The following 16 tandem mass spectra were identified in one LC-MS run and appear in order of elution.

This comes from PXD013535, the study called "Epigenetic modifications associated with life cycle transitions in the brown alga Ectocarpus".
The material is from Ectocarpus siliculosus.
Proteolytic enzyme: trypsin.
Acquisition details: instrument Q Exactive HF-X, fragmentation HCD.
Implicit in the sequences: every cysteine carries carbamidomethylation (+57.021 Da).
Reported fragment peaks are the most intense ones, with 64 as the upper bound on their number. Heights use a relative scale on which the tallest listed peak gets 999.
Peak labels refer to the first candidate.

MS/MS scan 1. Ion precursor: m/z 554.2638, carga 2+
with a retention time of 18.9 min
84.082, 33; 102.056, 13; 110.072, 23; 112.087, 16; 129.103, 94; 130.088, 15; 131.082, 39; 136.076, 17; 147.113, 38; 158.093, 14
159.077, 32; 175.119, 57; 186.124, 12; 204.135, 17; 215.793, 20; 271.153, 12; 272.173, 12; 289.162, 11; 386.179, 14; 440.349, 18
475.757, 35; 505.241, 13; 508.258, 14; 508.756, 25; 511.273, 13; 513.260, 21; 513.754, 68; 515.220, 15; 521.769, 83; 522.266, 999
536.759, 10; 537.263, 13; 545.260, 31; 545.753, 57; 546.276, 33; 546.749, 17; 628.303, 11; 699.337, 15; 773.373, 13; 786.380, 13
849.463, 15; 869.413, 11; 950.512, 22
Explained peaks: Imm-E = 102.056, Imm-R-17 = 112.087, y1-17 = 158.093, y1 = 175.119, b2 = 271.153, b3 = 386.179, b4 = 515.220, precursor-64^2 = 522.266, precursor-18^2 = 545.260, precursor-17^2 = 545.753, b5 = 628.303, b6 = 699.337, b7 = 786.380, b8-64 = 869.413
Proposed peptide: NRDEIASM(ox)R
Posterior probability: 90%
Alternatives: none
Elemental formula: C42H74N16O17S; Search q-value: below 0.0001; Protein: pyruvate dehydrogenase (acetyl-transferring) (Pyruvate, D7FIP4)

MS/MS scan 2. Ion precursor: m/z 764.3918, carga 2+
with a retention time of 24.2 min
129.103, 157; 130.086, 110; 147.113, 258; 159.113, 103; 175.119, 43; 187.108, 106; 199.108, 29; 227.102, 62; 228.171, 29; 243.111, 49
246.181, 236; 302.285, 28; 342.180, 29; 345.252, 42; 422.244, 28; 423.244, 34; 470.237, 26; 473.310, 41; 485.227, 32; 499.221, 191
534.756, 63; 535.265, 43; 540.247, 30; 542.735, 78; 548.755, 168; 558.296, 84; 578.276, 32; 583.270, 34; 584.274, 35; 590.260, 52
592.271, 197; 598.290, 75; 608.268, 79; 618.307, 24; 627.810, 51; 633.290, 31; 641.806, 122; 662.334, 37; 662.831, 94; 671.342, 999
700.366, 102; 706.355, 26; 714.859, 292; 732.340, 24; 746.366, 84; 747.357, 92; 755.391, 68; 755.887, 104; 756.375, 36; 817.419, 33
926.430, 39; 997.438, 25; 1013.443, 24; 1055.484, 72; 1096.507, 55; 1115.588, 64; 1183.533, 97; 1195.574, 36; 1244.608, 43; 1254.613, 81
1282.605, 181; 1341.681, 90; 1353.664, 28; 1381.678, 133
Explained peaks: y1-18 = 129.103, y1-17 = 130.086, y1 = 147.113, a2 = 159.113, b2 = 187.108, PE-28 internal = 199.108, PE internal = 227.102, y2-18 = 228.171, y2 = 246.181, y3 = 345.252, y4 = 473.310, y10^2 = 558.296, b11-18^2 = 583.270, b6 = 584.274, b11^2 = 592.271, b12-17^2 = 633.290, b12^2 = 641.806, y12-18^2 = 662.334, y12-17^2 = 662.831, y12^2 = 671.342, y13^2 = 714.859, precursor-18^2 = 755.391, precursor-17^2 = 755.887, b9 = 926.430, b10 = 1055.484, y10 = 1115.588, b11 = 1183.533, a12 = 1254.613, b12 = 1282.605, y12 = 1341.681, b13 = 1381.678
Proposed peptide: VSPEGNGREEQVVK
Posterior probability: 99%
Alternatives: none
Elemental formula: C63H106N20O24; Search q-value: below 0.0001; Protein: peptidylprolyl isomerase (Esi_0059_0047, D8LQ53)

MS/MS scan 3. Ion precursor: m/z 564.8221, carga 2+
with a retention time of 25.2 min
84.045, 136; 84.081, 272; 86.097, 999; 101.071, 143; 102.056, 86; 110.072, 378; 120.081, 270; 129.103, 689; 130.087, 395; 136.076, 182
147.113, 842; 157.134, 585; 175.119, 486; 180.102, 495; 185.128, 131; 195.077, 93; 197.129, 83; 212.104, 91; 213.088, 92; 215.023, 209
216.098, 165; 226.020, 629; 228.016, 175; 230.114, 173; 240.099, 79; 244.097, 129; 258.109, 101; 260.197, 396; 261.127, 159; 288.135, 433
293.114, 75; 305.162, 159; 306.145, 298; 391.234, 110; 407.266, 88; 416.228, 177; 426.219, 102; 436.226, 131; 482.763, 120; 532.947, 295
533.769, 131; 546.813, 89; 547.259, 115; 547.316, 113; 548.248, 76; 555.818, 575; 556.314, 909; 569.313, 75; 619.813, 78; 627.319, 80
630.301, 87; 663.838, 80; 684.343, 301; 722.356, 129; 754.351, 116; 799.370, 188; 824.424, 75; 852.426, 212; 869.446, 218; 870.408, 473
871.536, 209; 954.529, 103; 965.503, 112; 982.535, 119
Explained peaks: Imm-E-18 = 84.045, Imm-K-17 = 84.081, Imm-L/I = 86.097, a1 = 101.071, Imm-E = 102.056, y1-18 = 129.103, y1-17 = 130.087, y1 = 147.113, a2 = 230.114, b2-18 = 240.099, b2 = 258.109, y2 = 260.197, b8-18^2 = 426.219, b9-18^2 = 482.763, precursor-18^2 = 555.818, precursor-17^2 = 556.314, b8-17 = 852.426, b8 = 869.446, y8 = 871.536, b9-17 = 965.503, b9 = 982.535
Proposed peptide: QETGRPSIIK
Posterior probability: 90%
Alternatives: none
Elemental formula: C48H85N15O16; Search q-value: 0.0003; Protein: transketolase (Esi_0198_0021, D8LHQ1)
Probable co-eluting peptide: LM(ox)ADGPNPGSR (2+), giving y1 = 175.119, b2 = 261.127, y4 = 416.228, y6 = 627.319, y7 = 684.343, y8 = 799.370, y9 = 870.408

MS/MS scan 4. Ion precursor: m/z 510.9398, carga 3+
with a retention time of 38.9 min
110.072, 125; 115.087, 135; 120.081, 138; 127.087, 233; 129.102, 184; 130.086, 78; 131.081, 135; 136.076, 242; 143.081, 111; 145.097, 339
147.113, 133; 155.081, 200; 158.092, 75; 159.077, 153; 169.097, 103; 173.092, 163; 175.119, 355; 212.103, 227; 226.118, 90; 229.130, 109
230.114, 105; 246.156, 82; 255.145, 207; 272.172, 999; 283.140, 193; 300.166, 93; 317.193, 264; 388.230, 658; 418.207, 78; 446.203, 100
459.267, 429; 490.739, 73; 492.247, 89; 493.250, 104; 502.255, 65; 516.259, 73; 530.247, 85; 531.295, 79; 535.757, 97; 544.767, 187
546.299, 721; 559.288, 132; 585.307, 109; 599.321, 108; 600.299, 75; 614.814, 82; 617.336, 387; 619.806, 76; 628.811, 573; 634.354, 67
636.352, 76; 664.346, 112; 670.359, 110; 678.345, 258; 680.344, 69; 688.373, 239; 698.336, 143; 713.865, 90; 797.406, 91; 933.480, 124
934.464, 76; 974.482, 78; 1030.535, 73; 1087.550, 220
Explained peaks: Imm-F = 120.081, b3^2 = 158.092, y1 = 175.119, y2-17 = 229.130, y2 = 246.156, y3-17 = 300.166, y3 = 317.193, b7 = 585.307, y6 = 636.352
Proposed peptide: RASGGVGPAAATAFAAR
Posterior probability: 90%
Alternatives: none
Elemental formula: C65H107N23O20; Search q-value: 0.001; Protein: Uncharacterized protein (Esi_0044_0044, D8LNB8)
Probable co-eluting peptide: GPGAYIPHHASPAVAASAAAAR (4+), giving b2 = 155.081, b3 = 212.103, b4 = 283.140, y4 = 388.230, b5 = 446.203, y5 = 459.267, y6 = 546.299, b6 = 559.288, y7 = 617.336, y8 = 688.373

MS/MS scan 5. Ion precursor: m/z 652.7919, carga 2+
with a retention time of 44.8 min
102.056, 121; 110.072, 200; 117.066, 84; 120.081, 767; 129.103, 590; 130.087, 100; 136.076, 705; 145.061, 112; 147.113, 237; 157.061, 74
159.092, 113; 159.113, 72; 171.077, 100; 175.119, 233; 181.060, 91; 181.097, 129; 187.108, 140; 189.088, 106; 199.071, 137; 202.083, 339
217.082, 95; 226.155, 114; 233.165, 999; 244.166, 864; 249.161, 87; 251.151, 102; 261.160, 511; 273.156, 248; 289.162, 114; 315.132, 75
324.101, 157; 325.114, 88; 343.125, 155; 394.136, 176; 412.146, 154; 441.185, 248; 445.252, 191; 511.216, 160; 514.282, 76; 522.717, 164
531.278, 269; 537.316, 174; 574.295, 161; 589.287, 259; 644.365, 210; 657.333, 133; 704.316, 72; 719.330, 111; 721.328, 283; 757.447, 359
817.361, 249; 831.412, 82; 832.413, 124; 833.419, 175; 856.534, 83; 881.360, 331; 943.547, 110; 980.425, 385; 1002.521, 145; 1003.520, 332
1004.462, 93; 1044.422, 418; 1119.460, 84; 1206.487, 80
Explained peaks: Imm-E = 102.056, Imm-F = 120.081, Imm-Y = 136.076, y1 = 175.119, a2 = 233.165, b2 = 261.160, y2 = 289.162, y7^2 = 441.185, y4 = 445.252, y8^2 = 522.717, y5 = 574.295, y6-64 = 657.333, y6 = 721.328, y7-64 = 817.361, y7 = 881.360, y8-64 = 980.425, y8 = 1044.422
Proposed peptide: FLYCM(ox)EGVNR
Posterior probability: 99%
Alternatives: none
Elemental formula: C56H85N15O17S2; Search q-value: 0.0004; Protein: Ribulose bisphosphate carboxylase large chain (rbcL, P24313)
Probable co-eluting peptide: ESGSSVLITADPK (2+), giving y1 = 147.113, b2 = 217.082, y2 = 244.166, y5 = 531.278, y6 = 644.365, y7 = 757.447, y9 = 943.547

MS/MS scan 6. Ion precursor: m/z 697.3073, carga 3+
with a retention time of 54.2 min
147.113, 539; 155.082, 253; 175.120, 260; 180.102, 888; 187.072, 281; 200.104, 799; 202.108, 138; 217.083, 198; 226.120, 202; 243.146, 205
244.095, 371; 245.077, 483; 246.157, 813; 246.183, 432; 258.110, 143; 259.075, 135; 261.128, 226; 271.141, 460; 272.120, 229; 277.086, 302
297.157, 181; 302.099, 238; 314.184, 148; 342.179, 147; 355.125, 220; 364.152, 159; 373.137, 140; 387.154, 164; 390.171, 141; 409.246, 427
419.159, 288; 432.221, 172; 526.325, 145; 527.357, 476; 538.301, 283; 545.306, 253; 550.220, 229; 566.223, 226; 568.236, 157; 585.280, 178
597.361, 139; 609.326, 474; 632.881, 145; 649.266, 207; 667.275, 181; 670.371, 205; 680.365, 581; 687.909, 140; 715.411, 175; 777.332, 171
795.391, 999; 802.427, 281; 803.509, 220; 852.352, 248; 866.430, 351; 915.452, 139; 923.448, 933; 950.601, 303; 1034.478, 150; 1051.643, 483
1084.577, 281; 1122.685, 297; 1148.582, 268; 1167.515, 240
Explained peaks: y1 = 147.113, GAD internal = 244.095, y2 = 246.183, EGA internal = 258.110, b3 = 272.120, DEG internal = 302.099, AEY internal = 364.152, GADE internal = 373.137, DAAE internal = 387.154, y3 = 409.246, b4 = 419.159, b5 = 566.223, y5 = 609.326, b6-18 = 649.266, b6 = 667.275, y6 = 680.365, b7-18 = 777.332, y7 = 795.391, b8 = 852.352, y8 = 866.430, y9 = 923.448, y10-18 = 1034.478, y11 = 1167.515
Proposed peptide: AAEM(ox)FTQGADEGADAAEYVK
Posterior probability: 99%
Alternatives: none
Elemental formula: C88H132N22O35S; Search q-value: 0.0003; Protein: ATP-citrate synthase (Esi_0175_0014, D7FN48)
Probable co-eluting peptide: GAAAATFFKPALVK (2+), giving b3 = 200.104, b4 = 271.141, b5 = 342.179, y5 = 527.357

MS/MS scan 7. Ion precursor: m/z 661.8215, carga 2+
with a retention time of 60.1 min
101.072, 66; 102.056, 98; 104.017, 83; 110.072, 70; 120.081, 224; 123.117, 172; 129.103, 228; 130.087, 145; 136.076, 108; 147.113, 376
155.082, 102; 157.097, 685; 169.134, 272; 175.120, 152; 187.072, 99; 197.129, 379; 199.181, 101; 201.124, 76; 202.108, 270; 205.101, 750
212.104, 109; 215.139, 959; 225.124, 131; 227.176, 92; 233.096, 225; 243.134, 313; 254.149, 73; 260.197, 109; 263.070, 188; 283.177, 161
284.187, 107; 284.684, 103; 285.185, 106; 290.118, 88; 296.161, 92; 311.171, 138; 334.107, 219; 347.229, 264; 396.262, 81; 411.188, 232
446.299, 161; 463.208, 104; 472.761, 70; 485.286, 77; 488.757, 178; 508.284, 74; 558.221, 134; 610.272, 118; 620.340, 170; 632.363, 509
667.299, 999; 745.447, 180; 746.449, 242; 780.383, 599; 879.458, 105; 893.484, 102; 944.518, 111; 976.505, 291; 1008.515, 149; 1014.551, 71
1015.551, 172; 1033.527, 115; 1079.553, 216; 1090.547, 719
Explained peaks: Imm-F = 120.081, y1 = 175.120, a2 = 205.101, GGP internal = 212.104, b2 = 233.096, GPV internal = 254.149, b3 = 290.118, GGPV internal = 311.171, y4 = 463.208, y9^2 = 488.757, y5 = 610.272, y6 = 667.299, y7 = 780.383, y8 = 879.458, y9 = 976.505, y10 = 1033.527, y11 = 1090.547
Proposed peptide: TMGGPVLGFCAGR
Posterior probability: 99%
Alternatives: none
Elemental formula: C56H91N17O16S2; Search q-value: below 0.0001; Protein: Catalase alternative name: imm downregulated 7 (IDW7) (CAT, D7G6S2)
Probable co-eluting peptide: ELADM(ox)IGEVSIK (2+), giving y1 = 147.113, b2 = 243.134, y2 = 260.197, y3 = 347.229, y4 = 446.299, y6 = 632.363, y7 = 745.447

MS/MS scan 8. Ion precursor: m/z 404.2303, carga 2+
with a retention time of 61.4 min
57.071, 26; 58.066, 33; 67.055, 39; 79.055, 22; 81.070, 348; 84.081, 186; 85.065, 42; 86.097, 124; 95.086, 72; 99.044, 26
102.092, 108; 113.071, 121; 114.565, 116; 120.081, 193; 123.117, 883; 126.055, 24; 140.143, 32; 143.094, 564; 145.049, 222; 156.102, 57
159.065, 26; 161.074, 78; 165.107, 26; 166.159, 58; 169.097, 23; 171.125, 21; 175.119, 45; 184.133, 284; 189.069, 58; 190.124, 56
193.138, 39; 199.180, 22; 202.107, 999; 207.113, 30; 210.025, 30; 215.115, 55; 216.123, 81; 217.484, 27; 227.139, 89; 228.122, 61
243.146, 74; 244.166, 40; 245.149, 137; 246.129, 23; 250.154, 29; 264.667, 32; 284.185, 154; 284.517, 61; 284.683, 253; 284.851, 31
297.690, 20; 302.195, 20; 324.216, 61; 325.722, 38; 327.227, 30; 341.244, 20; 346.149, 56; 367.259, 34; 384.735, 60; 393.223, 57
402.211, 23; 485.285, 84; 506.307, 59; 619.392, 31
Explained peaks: Imm-L/I = 86.097, Imm-F = 120.081, a2 = 161.074, y1 = 175.119, b2 = 189.069, y3 = 393.223, y4 = 506.307, y5 = 619.392
Proposed peptide: GMLLAFR
Posterior probability: 90%
Alternatives: none
Elemental formula: C37H62N10O8S; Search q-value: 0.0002; Protein: Ferredoxin--nitrite reductase, chloroplastic (Esi_0003_0129, D7FVZ4)

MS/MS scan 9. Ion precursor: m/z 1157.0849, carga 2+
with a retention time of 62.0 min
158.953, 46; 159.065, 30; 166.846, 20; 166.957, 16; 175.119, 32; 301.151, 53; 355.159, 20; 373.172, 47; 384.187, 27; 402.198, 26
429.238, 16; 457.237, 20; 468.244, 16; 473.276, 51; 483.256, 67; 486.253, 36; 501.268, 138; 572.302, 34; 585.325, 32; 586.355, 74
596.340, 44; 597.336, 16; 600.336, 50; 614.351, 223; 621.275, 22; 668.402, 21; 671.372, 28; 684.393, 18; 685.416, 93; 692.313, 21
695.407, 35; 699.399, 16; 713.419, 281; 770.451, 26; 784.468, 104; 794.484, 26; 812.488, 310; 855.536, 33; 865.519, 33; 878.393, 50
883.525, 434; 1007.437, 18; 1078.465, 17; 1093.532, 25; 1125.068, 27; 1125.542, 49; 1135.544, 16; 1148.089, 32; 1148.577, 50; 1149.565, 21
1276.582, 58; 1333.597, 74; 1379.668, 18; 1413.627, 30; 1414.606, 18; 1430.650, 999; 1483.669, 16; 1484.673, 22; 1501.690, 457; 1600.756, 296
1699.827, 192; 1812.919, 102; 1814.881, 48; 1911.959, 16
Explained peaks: y1 = 175.119, b3 = 301.151, GDTV internal = 373.172, b4-18 = 384.187, b4 = 402.198, DTVI internal = 429.238, a5 = 473.276, b5-18 = 483.256, b5 = 501.268, a6 = 586.355, b6-18 = 596.340, b6 = 614.351, y5 = 621.275, y6 = 692.313, b7-18 = 695.407, b7 = 713.419, b8-18 = 794.484, b8 = 812.488, a9 = 855.536, b9-18 = 865.519, y7 = 878.393, b9 = 883.525, y8 = 1007.437, y9 = 1078.465, precursor-18^2 = 1148.089, precursor-17^2 = 1148.577, y11 = 1276.582, y12 = 1333.597, y13-17 = 1413.627, y13 = 1430.650, y14-18 = 1483.669, y14-18 isotope = 1484.673, y14 = 1501.690, y15 = 1600.756, y16 = 1699.827, y17 = 1812.919, y18 = 1911.959
Proposed peptide: KGDTVIVVAPGPTAEWASCAQR
Posterior probability: 99%
Alternatives: none
Elemental formula: C100H161N29O32S; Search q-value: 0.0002; Protein: Immunophilin (Esi_0355_0021, D7FZ58)

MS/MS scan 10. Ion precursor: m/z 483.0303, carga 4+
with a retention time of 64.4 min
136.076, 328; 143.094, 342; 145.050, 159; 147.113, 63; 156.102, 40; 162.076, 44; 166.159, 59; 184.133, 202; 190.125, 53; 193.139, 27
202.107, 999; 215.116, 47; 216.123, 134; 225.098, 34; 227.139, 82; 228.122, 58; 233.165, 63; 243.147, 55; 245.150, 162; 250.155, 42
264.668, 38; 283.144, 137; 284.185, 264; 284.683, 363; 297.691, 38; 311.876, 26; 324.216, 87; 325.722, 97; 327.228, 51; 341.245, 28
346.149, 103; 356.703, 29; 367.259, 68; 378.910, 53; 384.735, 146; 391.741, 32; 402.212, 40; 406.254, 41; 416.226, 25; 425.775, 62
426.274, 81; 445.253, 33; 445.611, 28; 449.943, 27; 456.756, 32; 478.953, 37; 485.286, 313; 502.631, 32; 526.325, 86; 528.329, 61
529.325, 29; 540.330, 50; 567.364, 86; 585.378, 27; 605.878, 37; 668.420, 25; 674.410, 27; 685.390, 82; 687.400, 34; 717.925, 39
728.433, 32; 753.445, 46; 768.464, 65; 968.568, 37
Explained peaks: Imm-Y = 136.076, y1 = 147.113, a2 = 283.144, y12^3 = 449.943, y13^3 = 478.953, y14^3 = 502.631, y15^3 = 540.330, y11^2 = 605.878, y12^2 = 674.410, y13^2 = 717.925, y14^2 = 753.445
Proposed peptide: YFLASHSVELGRLPLVK
Posterior probability: 90%
Alternatives: none
Elemental formula: C91H145N23O23; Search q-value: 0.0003; Protein: Proteasome subunit beta (Esi_0208_0005, D7FQT3)

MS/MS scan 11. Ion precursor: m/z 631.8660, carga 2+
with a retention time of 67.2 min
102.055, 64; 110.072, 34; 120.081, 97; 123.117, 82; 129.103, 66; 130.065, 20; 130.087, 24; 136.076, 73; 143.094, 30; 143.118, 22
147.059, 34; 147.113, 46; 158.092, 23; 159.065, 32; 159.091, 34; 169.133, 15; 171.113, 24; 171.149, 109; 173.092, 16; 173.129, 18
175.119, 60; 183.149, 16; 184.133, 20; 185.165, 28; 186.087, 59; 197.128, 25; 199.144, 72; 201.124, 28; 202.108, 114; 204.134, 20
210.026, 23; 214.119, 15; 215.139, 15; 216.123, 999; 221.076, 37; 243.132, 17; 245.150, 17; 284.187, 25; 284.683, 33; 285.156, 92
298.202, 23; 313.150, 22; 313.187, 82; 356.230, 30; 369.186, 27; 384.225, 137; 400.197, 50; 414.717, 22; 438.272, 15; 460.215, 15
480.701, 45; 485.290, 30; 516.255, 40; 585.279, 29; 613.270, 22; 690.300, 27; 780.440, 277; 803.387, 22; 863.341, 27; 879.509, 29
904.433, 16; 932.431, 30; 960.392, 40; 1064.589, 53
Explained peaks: Imm-F = 120.081, Imm-Y = 136.076, y1-17 = 158.092, a2 = 171.149, y1 = 175.119, b2 = 199.144, VNA internal = 285.156, b3 = 313.187, a4 = 356.230, b4 = 384.225, y6 = 780.440, y7 = 879.509, y9 = 1064.589
Proposed peptide: VVNAVPVVYFR
Posterior probability: 99%
Alternatives: none
Elemental formula: C61H95N15O14; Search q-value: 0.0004; Protein: Uncharacterized protein (Esi_0085_0100, D7G7V3)

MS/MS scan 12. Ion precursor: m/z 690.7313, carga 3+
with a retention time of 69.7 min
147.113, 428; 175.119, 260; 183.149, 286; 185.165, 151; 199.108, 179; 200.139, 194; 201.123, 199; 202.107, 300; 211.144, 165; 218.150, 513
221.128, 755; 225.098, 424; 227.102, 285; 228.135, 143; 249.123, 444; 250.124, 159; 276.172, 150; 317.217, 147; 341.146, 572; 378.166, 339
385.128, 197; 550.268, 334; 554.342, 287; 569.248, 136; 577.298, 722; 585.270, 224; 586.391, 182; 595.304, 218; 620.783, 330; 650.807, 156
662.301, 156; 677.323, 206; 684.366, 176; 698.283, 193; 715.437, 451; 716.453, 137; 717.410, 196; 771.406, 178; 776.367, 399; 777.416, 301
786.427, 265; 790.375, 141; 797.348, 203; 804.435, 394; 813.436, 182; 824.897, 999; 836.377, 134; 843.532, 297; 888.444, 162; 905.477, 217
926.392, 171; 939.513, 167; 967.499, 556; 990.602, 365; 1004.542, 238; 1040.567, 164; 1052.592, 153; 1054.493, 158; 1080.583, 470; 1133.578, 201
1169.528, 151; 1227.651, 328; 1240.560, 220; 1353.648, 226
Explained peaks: y1 = 147.113, y2-18 = 200.139, y2-17 = 201.123, y2 = 218.150, y3 = 317.217, b5 = 554.342, y6 = 586.391, y7 = 715.437, b6 = 717.410, b13^2 = 771.406, b7-18 = 786.427, b7 = 804.435, y8 = 843.532, b8 = 967.499, y9 = 990.602, a9 = 1052.592, b9 = 1080.583, b10 = 1227.651
Proposed peptide: NRLAVYSYLFKEGVLVAK
Posterior probability: 98%
Alternatives: none
Elemental formula: C98H156N24O25; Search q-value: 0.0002; Protein: Plectin/eS10 N-terminal domain-containing protein (Esi_0071_0067, D7G639)
Probable co-eluting peptide: TFEVQSLPGFEK (2+), giving b2 = 249.123, b3 = 378.166, y5 = 577.298, y7 = 777.416, y8 = 905.477, y9 = 1004.542, y10 = 1133.578

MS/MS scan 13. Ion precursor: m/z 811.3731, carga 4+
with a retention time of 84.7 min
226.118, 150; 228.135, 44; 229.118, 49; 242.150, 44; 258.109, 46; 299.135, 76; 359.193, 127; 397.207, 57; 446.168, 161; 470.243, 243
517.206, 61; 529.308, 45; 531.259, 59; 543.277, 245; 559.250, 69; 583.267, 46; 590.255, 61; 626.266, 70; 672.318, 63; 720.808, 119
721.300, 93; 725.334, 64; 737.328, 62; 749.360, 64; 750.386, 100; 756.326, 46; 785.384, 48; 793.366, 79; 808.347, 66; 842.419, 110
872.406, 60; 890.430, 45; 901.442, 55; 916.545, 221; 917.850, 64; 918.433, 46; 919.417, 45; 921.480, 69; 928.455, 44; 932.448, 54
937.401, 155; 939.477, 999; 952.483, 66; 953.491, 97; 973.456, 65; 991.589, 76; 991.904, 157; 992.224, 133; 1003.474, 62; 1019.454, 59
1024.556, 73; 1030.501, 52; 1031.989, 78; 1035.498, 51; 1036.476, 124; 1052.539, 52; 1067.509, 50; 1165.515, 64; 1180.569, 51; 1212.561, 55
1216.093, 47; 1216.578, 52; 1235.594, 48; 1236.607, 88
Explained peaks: EV internal = 229.118, EQ internal = 258.109, PSN internal = 299.135, y3 = 359.193, PGIE internal = 397.207, PSNM(ox) internal = 446.168, y9^2 = 470.243, y5 = 543.277, PSNM(ox)I internal = 559.250, b5 = 590.255, y6 = 672.318, b6 = 737.328, y14^2 = 749.360, y8 = 842.419, y9-18 = 921.480, b8 = 937.401, y9 = 939.477, b9-17 = 1019.454, b9 = 1036.476, b10 = 1165.515
Proposed peptide: NPTNYFAEVEQM(ox)AYAPSNM(ox)IPGIEPSPDK
Posterior probability: 90%
Alternatives: none
Elemental formula: C142H212N34O49S2; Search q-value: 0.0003; Protein: Catalase (CAT, D7G1K9)

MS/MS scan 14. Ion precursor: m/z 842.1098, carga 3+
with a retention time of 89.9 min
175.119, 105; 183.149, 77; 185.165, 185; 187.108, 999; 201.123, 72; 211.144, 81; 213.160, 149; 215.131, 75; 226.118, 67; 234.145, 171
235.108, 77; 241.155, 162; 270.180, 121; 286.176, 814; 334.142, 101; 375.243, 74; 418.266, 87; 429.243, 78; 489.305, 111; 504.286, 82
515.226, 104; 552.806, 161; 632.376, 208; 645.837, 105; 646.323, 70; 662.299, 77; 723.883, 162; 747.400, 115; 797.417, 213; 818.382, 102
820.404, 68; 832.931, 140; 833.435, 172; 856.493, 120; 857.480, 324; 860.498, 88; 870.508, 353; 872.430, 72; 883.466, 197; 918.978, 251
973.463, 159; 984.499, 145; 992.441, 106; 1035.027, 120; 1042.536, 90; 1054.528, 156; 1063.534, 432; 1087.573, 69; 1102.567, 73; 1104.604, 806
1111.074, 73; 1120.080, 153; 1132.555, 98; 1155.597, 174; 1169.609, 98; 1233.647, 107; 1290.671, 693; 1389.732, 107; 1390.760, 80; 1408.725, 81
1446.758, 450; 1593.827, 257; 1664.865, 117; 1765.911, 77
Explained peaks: y1 = 175.119, VL-28 internal = 185.165, b2 = 187.108, LS internal = 201.123, VL internal = 213.160, VLG internal = 270.180, b3 = 286.176, FLDK internal = 504.286, y9^2 = 552.806, y5 = 632.376, y11^2 = 645.837, y13^2 = 723.883, y6 = 747.400, y14^2 = 797.417, y15^2 = 832.931, y15^2 isotope = 833.435, y16^2 = 883.466, y17^2 = 918.978, y18^2 = 984.499, y19^2 = 1035.027, y20-18^2 = 1054.528, y20^2 = 1063.534, y9-17 = 1087.573, y9 = 1104.604, y21-18^2 = 1111.074, y21^2 = 1120.080, y22^2 = 1169.609, y10 = 1233.647, y11 = 1290.671, y12 = 1389.732, y13 = 1446.758, y14 = 1593.827, y16 = 1765.911
Proposed peptide: SVVLGTMATAFGVGEPFLDKELSR
Posterior probability: 99%
Alternatives: none
Elemental formula: C113H182N28O35S; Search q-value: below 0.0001; Protein: PCI domain-containing protein (Esi_0007_0232, D8LRX3)

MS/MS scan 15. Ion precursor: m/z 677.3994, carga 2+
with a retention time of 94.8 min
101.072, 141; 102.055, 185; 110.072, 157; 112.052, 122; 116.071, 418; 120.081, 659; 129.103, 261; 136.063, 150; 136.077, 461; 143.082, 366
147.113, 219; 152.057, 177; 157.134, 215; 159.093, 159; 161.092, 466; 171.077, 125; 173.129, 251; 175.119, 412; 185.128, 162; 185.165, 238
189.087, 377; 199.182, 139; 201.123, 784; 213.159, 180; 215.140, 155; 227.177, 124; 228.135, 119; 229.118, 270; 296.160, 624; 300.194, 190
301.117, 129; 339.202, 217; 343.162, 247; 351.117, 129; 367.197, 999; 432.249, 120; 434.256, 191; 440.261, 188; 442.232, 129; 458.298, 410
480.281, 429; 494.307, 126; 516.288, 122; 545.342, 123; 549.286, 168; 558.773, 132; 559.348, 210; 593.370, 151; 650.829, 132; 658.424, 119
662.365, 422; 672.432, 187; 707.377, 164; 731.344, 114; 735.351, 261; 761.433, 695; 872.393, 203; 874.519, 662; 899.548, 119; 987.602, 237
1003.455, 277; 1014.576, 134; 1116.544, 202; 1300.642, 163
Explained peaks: Imm-Q = 101.072, y1 = 175.119, b3 = 296.160, a4 = 339.202, b4 = 367.197, y3 = 434.256, b5 = 480.281, y8^2 = 494.307, y4 = 549.286, b6 = 593.370, y5 = 662.365, y6 = 761.433, y7 = 874.519, y8 = 987.602
Proposed peptide: (pyro)-QIAALLVLDKMR
Posterior probability: 99%
Alternatives: none
Elemental formula: C61H108N16O16S; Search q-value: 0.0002; Protein: CbbX protein (cbbX, D8LPQ0)

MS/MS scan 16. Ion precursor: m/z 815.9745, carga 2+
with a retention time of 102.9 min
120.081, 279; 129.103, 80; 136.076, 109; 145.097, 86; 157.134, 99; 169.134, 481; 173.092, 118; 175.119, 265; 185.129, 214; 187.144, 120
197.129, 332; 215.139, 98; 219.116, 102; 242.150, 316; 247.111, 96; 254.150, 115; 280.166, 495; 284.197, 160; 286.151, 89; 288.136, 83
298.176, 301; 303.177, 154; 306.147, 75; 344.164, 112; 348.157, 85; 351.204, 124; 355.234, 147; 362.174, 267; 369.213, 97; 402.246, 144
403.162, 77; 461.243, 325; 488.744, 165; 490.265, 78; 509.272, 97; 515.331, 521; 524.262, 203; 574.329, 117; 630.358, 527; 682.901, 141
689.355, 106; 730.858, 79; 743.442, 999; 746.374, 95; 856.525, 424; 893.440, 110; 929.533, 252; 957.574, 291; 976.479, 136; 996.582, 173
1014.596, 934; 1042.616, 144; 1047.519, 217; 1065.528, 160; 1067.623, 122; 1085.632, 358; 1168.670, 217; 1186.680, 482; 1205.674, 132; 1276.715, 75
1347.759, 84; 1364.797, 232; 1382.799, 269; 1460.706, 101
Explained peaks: y1-18 = 129.103, Imm-Y = 136.076, a2 = 157.134, b2 = 185.129, b3 = 284.197, b4 = 355.234, y8 = 929.533, y9 = 1042.616, y10 = 1205.674, y11 = 1276.715, y12 = 1347.759
Proposed peptide: ALVAAYLGEIQELLK
Posterior probability: 90%
Alternatives: none
Elemental formula: C76H127N17O22; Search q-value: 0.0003; Protein: Homoserine dehydrogenase (HSDH, D7FNL8)
Probable co-eluting peptide: LTM(ox)VLDGFTAPVTAGTIIDLVQR (3+), giving y1 = 175.119, b2 = 215.139, y2 = 303.177, b3 = 362.174, y3 = 402.246, b4 = 461.243, y4 = 515.331, b5 = 574.329, y5 = 630.358, b6 = 689.355, y6 = 743.442, b7 = 746.374, y7 = 856.525, b8 = 893.440, y8 = 957.574, y9 = 1014.596, b10 = 1065.528, y10 = 1085.632, y11 = 1186.680, y13 = 1382.799